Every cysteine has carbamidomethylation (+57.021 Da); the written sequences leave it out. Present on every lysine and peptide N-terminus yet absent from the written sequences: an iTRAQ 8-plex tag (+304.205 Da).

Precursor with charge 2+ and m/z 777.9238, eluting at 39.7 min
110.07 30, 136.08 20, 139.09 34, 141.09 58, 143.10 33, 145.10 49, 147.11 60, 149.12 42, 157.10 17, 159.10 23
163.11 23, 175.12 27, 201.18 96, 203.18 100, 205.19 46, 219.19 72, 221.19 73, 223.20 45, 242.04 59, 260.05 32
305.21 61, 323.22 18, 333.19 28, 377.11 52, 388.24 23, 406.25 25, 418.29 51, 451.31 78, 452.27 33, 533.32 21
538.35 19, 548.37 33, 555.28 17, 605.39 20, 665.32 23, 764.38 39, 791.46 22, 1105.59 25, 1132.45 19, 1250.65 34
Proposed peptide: TWGDWGPK - 85%
Modified residues: only the fixed ones
Calculated mass: 1553.8452 Da
Matched intensity: 18%
Bonds covered: 5 of 7
From protein: Vitelline membrane outer layer 1-like protein (C7M84_007384, A0A3R7PJR9)
Residues: 39-46
Species: Penaeus vannamei
Observed mass: 1553.833 Da
Cleavage: one end was not made by the enzyme
Order not shown by the fragments: W2-D4
What each peak is: tag ion 305.21, b1 406.25, y1 451.31, y2 548.37, y3 605.39, b4 764.38, y4 791.46

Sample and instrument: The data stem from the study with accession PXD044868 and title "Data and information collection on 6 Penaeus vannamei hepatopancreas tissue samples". Sampled organism(s): Penaeus vannamei. Sample conditions: material: hepatopancreas; treatment: white spot syndrome virus infection; time: 12 h post infection. The proteins had been digested by trypsin. The experiment used Q Exactive HF as its mass spectrometer.